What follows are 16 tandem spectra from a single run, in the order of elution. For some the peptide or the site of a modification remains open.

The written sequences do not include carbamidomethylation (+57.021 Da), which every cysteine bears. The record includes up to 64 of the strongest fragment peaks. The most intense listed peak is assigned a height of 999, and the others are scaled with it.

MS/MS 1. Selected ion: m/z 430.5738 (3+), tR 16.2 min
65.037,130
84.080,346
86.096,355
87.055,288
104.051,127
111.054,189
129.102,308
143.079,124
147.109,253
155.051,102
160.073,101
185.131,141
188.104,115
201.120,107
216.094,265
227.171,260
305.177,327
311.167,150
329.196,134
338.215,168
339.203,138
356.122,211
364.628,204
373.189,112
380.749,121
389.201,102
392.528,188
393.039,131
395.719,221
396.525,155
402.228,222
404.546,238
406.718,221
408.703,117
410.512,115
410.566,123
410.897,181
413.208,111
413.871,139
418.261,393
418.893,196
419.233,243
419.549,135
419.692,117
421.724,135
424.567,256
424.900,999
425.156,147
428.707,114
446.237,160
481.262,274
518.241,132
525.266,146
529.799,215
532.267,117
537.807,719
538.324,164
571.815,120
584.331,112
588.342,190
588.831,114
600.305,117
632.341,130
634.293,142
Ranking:
- NTIK[+43.0058]DEKIASK: 0.55
- NTIKDEK[+43.0058]IASK: 0.35
These differ only in where the modification sits.
Marked peaks, assuming the first: 84.080 is imm. K-NH3; 86.096 is imm. L/I; 87.055 is a1; 129.102 is y1-H2O; 147.109 is y1; 188.104 is a2; 201.120 is y4-NH3++; 216.094 is b2; 305.177 is y3; 311.167 is b3-H2O; 329.196 is y6-H2O++; 395.719 is y7++; 418.261 is y4; 424.567 is parent-H2O+++; 424.900 is parent-NH3+++; 481.262 is y8++; 537.807 is y9++; 588.342 is y10++

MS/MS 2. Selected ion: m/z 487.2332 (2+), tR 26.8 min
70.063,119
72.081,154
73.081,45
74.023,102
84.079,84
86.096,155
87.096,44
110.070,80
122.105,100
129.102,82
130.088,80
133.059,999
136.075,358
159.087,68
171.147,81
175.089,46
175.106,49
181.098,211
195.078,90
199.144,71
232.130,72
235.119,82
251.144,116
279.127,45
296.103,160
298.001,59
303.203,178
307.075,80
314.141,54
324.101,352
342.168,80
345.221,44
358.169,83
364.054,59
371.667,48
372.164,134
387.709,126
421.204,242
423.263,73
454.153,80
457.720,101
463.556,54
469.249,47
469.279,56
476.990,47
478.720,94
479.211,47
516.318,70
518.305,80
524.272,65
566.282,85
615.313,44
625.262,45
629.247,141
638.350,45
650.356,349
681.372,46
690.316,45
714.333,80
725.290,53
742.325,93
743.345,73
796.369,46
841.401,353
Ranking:
- YCPHALVN: 0.80
Marked peaks: 70.063 is imm. P; 72.081 is imm. V; 86.096 is imm. L/I; 110.070 is imm. H; 133.059 is y1; 136.075 is imm. Y; 232.130 is y2; 235.119 is internal-PH; 296.103 is a2; 324.101 is b2; 371.667 is b6++; 421.204 is b7++; 478.720 is parent-NH3++; 518.305 is internal-PHALV; 629.247 is b5; 650.356 is y6; 714.333 is a6; 742.325 is b6; 841.401 is b7

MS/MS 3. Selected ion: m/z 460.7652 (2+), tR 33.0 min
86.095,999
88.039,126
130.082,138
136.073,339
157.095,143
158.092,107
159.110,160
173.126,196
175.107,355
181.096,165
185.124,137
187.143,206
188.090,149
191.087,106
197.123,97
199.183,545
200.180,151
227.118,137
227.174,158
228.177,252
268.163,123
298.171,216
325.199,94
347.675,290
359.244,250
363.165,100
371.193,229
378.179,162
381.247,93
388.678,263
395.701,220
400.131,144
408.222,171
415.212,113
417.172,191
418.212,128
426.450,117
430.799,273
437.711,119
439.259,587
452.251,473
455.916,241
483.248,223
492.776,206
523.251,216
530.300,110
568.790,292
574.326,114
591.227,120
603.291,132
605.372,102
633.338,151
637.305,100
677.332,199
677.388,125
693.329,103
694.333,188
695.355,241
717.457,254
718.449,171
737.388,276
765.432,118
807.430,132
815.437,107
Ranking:
- LLK[+43.0058]DFNK: 0.50
Marked peaks: 86.095 is imm. L/I; 88.039 is imm. D; 199.183 is a2; 227.174 is b2; 347.675 is y5++; 381.247 is b3-NH3; 395.701 is y6-NH3++; 408.222 is y3; 452.251 is parent-NH3++; 523.251 is y4; 807.430 is y6

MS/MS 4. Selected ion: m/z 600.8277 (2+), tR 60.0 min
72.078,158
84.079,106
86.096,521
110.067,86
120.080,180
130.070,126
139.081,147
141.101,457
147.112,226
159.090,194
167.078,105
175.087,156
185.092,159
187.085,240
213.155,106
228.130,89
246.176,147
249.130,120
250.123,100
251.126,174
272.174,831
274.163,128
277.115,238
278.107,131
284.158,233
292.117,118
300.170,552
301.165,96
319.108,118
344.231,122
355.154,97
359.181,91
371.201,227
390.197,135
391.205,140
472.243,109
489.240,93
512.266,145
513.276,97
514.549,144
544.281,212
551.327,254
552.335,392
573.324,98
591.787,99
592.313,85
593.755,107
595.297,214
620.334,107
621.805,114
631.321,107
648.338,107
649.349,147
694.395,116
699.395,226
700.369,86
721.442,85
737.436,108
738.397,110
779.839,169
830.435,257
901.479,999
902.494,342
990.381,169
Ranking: not identified

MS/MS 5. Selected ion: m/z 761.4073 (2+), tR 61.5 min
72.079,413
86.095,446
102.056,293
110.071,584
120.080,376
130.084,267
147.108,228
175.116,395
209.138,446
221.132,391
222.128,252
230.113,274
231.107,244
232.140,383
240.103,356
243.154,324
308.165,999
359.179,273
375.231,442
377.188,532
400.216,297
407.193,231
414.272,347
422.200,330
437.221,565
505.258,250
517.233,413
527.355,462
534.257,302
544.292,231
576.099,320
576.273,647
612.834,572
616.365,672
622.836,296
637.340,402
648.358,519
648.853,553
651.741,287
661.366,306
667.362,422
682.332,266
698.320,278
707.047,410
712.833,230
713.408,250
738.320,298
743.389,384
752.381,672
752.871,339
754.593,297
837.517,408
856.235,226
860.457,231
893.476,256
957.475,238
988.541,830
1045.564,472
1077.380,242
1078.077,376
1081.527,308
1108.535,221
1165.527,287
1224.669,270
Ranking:
- PEAHVFQADLPGLK: 0.75
Marked peaks: 72.079 is imm. V; 86.095 is imm. L/I; 110.071 is imm. H; 120.080 is imm. F; 130.084 is y1-NH3; 414.272 is y4; 527.355 is y5; 534.257 is b5; 612.834 is y11++; 648.358 is y12++; 713.408 is y7; 988.541 is y9; 1108.535 is b10; 1224.669 is y11

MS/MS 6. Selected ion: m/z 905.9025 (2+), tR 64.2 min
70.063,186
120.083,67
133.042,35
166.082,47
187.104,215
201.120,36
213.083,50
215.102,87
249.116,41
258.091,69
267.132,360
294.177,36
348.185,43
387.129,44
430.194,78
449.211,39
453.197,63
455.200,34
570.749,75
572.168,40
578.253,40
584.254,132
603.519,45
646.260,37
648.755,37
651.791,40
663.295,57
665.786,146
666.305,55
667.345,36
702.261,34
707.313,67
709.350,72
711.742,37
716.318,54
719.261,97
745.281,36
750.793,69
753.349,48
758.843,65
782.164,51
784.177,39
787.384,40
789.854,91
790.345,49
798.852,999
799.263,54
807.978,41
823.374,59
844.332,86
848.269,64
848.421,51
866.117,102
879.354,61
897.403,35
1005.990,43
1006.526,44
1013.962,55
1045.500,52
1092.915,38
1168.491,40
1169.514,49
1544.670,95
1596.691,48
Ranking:
- DVPCETDQLSHVYTF: 0.55
Marked peaks: 70.063 is imm. P; 120.083 is imm. F; 133.042 is imm. C(cam); 215.102 is b2; 258.091 is internal-PC; 267.132 is y2; 387.129 is internal-PCE; 430.194 is y3; 753.349 is y6; 789.854 is y13-H2O++; 790.345 is y13-NH3++; 798.852 is y13++; 823.374 is b14++; 848.421 is y7-H2O; 897.403 is parent-NH3++; 1544.670 is b13; 1596.691 is y13

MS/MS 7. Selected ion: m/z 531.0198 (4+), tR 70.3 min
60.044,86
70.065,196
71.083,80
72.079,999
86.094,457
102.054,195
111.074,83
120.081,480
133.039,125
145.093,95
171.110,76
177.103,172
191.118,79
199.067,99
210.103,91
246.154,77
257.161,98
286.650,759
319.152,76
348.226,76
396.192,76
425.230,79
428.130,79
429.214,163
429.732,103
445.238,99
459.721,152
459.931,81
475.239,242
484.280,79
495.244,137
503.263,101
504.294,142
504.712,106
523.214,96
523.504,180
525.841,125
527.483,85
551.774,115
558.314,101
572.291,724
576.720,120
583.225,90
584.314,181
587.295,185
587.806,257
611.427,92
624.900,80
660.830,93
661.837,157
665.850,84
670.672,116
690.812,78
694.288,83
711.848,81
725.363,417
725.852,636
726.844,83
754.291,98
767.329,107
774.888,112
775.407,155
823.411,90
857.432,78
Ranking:
- HADIGSTHVALAFEVPGGWR with an M+1 precursor: 0.70
Marked peaks: 60.044 is imm. S; 70.065 is imm. P; 72.079 is imm. V; 86.094 is imm. L/I; 102.054 is imm. E; 120.081 is imm. F; 171.110 is internal-IG; 210.103 is b4-H2O++; 286.650 is y5++; 459.721 is b9++; 475.239 is y4; 495.244 is b10++; 551.774 is b11++; 572.291 is y5; 587.295 is b12++; 660.830 is b13++; 725.363 is b14++; 774.888 is b15++; 823.411 is b16++

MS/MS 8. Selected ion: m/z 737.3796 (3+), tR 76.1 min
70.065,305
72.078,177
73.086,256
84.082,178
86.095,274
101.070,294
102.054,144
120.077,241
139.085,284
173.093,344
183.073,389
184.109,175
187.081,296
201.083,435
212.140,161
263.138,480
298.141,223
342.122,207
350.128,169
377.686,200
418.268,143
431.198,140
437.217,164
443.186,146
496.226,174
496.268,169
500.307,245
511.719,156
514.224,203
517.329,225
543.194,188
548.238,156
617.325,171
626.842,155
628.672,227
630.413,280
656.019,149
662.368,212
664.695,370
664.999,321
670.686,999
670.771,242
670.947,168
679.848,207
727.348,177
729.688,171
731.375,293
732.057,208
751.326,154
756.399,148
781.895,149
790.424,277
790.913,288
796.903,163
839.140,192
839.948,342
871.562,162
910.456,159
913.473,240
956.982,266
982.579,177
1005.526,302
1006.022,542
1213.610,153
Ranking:
- EAPSFVEQATEQQILVTGIK plus a sodium ion in place of a proton (+21.982 Da), site not determined: 0.90
Marked peaks: 70.065 is imm. P; 72.078 is imm. V; 84.082 is imm. K-NH3; 86.095 is imm. L/I; 101.070 is imm. Q; 102.054 is a1; 120.077 is imm. F; 173.093 is a2; 183.073 is b2-H2O; 201.083 is b2; 298.141 is b3; 418.268 is y4; 500.307 is y9++; 514.224 is b5-H2O; 517.329 is y5; 630.413 is y6; 670.686 is y18+++; 731.375 is parent-H2O+++; 781.895 is y14-NH3++; 790.424 is y14++; 839.948 is y15++; 871.562 is y8; 913.473 is y16++; 956.982 is y17++; 982.579 is y9-NH3; 1005.526 is y18++; 1006.022 is y18++ isotope

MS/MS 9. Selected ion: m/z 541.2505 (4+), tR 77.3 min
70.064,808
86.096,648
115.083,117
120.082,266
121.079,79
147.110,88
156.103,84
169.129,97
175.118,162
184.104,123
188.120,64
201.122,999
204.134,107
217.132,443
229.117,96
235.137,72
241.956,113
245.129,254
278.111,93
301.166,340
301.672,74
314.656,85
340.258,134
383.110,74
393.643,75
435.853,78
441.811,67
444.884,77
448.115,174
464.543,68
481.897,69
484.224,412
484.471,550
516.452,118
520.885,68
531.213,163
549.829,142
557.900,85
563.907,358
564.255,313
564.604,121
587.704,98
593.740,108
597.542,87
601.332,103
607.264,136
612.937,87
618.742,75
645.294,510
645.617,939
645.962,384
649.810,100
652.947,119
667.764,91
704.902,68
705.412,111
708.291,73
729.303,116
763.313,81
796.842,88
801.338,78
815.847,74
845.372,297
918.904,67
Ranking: not identified

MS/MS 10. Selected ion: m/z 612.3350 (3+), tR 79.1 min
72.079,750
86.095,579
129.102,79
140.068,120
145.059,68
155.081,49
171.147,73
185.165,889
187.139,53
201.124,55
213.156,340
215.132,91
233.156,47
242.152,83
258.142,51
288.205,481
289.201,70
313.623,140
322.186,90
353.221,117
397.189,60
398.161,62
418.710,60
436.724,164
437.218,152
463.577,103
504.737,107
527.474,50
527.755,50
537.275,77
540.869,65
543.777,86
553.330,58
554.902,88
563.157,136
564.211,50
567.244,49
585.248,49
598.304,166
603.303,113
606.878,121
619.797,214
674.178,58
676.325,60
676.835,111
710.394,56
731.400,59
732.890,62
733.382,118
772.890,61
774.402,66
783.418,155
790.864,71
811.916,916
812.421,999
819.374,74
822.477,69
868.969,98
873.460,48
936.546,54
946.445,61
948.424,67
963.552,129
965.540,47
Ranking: not identified

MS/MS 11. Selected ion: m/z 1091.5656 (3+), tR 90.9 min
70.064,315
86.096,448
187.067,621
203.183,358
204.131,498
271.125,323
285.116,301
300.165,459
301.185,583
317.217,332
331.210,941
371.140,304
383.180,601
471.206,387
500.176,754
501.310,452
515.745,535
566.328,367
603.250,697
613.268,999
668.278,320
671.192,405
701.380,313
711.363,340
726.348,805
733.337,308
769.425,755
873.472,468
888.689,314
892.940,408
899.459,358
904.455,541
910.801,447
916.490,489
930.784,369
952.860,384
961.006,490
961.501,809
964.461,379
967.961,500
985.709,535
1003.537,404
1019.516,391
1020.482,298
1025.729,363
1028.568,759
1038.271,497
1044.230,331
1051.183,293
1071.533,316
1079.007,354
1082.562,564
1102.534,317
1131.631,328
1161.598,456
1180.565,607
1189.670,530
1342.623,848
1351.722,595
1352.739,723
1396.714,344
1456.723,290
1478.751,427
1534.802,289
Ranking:
- LIHHAVDSGITFLDTSDVYGPFTNEILLGK: 0.35
- LIHHAVDSGVTFLDTSDLYGPFTNEILLGK: 0.10
More than one sequence is compatible with the scan.
Marked peaks, assuming the first: 70.064 is imm. P; 86.096 is imm. L/I; 204.131 is y2; 317.217 is y3; 566.328 is y10++; 873.472 is b8; 961.501 is b18++; 1071.533 is b20++; 1131.631 is y10; 1351.722 is y12; 1478.751 is b27++

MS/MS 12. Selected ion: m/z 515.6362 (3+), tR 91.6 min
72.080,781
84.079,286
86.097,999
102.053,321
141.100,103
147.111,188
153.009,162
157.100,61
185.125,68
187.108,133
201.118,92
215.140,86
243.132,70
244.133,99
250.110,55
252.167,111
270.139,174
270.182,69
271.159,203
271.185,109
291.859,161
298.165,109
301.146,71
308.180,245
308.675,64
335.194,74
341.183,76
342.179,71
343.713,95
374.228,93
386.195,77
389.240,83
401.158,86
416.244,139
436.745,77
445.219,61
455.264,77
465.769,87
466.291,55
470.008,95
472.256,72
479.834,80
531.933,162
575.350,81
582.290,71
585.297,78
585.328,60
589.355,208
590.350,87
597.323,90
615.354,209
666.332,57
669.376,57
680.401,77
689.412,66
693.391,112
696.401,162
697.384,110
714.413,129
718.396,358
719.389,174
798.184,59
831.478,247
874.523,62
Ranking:
- VSSK[+43.0058]IGVIESLLEK: 0.75
Marked peaks: 72.080 is imm. V; 84.079 is imm. K-NH3; 86.097 is imm. L/I; 147.111 is y1; 187.108 is b2; 215.140 is internal-IE-CO; 243.132 is internal-IE; 270.182 is internal-IGV; 308.180 is b6++; 389.240 is y3; 416.244 is y7++; 589.355 is y5; 615.354 is b6; 696.401 is b7-H2O; 697.384 is b7-NH3; 714.413 is b7; 718.396 is y6; 831.478 is y7

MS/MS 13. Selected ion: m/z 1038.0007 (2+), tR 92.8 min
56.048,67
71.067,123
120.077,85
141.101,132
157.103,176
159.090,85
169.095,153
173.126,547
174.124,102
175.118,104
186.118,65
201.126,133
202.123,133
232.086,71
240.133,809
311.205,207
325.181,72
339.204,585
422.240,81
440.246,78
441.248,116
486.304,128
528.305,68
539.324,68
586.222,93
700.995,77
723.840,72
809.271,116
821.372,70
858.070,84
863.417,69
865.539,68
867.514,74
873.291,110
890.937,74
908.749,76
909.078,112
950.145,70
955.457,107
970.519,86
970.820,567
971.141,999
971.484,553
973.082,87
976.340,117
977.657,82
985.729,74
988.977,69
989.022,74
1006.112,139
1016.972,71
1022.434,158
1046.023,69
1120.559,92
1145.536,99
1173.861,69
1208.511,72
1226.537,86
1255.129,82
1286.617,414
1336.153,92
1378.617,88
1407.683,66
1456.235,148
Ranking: unassigned

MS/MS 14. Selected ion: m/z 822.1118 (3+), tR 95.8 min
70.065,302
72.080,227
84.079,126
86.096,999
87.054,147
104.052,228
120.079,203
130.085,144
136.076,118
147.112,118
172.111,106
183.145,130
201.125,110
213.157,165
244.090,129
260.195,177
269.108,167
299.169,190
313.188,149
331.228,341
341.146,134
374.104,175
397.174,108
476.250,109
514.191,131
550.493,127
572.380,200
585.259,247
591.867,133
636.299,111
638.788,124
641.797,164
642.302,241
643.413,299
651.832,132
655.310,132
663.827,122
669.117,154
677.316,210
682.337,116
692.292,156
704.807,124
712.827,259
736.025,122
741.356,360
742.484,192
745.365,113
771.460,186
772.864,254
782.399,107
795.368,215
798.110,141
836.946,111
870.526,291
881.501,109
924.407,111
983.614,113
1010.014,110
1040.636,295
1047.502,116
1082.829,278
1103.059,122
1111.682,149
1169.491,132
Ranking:
- MHGLEIGGEMNLAAGIQVAQLALK: 0.99
Chemical formula: C107H182N30O32S2
Monoisotopic mass: 2463.2978 Da
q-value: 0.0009
Order not fixed by the main ion series: M1-H2, G3-G8, M10-N11, Q20-L21
Marked peaks: 72.080 is imm. V; 84.079 is imm. K-NH3; 86.096 is imm. L/I; 87.054 is imm. N; 104.052 is imm. M; 130.085 is y1-NH3; 147.112 is y1; 244.090 is internal-GGE; 260.195 is y2; 269.108 is b2; 299.169 is internal-NLA; 313.188 is internal-AQL; 331.228 is y3; 572.380 is y5; 585.259 is b11++; 591.867 is y12++; 641.797 is b12++; 642.302 is b12++ isotope; 643.413 is y6; 677.316 is b13++; 712.827 is b14++; 741.356 is b15++; 742.484 is y7; 795.368 is b8; 870.526 is y8; 924.407 is b9; 983.614 is y9; 1040.636 is y10; 1103.059 is b22++; 1111.682 is y11; 1169.491 is b11

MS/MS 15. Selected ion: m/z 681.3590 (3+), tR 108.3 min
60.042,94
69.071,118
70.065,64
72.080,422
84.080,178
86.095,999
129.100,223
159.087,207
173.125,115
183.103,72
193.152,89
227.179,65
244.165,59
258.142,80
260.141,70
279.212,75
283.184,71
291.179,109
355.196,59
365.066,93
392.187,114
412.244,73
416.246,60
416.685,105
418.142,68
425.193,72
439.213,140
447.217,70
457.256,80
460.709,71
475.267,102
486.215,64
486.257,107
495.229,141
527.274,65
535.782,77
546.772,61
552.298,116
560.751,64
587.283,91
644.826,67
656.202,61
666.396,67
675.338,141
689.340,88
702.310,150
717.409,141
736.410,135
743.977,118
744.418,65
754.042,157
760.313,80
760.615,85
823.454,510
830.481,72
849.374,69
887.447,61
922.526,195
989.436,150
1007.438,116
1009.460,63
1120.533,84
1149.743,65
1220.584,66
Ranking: no reliable match

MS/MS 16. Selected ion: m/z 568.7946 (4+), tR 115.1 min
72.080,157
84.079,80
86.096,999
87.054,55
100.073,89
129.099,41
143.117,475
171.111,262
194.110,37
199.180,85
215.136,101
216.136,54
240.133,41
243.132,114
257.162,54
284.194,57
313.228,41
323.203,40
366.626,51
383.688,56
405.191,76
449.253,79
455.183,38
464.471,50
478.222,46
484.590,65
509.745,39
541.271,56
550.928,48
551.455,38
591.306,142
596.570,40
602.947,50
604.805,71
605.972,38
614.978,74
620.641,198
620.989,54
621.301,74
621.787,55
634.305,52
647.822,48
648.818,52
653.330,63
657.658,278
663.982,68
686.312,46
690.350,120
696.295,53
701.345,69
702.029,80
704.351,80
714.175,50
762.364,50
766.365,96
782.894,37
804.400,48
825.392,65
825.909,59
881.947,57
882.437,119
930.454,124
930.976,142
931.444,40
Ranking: none found

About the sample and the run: The sample originates from Morus alba. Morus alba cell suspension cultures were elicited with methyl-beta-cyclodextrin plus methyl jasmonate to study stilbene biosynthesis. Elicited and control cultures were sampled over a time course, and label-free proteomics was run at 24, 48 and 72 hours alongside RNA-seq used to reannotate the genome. Lyophilized cells washed, phenol protein extraction, methanol/ammonium acetate precipitation, trypsin digestion, C18 cleanup; Agilent 1290 UHPLC with AdvanceBio Peptide mapping column, 3-40% ACN gradient, 6550 iFunnel Q-TOF, Auto MS/MS top 20, label-free. Recorded for this sample: material: suspension culture cells; extract: total protein, phenol extraction, tryptic digest. Peptides were generated by digestion with trypsin. Spectra from 6550 iFunnel Q-TOF LC/MS, fragmentation method CID.